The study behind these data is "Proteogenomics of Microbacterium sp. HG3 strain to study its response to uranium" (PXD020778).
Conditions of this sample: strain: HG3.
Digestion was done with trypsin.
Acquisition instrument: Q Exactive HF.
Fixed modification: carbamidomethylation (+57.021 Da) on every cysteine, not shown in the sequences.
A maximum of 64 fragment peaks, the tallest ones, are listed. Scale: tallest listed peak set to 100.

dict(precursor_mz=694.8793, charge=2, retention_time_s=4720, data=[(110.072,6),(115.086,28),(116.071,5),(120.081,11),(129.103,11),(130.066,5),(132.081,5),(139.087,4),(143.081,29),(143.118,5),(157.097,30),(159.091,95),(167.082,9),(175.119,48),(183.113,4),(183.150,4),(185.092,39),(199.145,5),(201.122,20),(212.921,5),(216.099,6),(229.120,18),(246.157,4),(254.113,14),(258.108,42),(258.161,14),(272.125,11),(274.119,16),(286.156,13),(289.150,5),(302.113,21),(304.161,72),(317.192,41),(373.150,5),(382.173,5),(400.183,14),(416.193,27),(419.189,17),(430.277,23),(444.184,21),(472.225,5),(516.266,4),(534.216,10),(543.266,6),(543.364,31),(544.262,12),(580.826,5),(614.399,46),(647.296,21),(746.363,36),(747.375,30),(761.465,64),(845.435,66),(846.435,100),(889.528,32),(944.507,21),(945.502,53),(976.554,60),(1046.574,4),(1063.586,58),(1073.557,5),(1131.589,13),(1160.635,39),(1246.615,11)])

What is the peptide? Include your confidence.
LDPSSQFALIAAR
Certainty: confident, 99%

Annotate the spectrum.
imm(F) 120.081
y1 175.119
a2 201.122
b2 229.120
y2 246.157
int(PSS-H2O) 254.113
int(PSS) 272.125
y3 317.192
int(PSSQ) 400.183
y4 430.277
y5 543.364
y11 2+ 580.826
y6 614.399
y7 761.465
y8 889.528
y9 976.554
y10-NH3 1046.574
y10 1063.586
y11 1160.635
Further peaks fit a co-eluting peptide: AADWVVVIDDER, charge 2, m/z 694.35; its peaks: b2 143.081, b3 258.108, y2 304.161, y3 419.189, b4 444.184, y4 534.216, y5 647.296, y6 746.363, y7 845.435, y8 944.507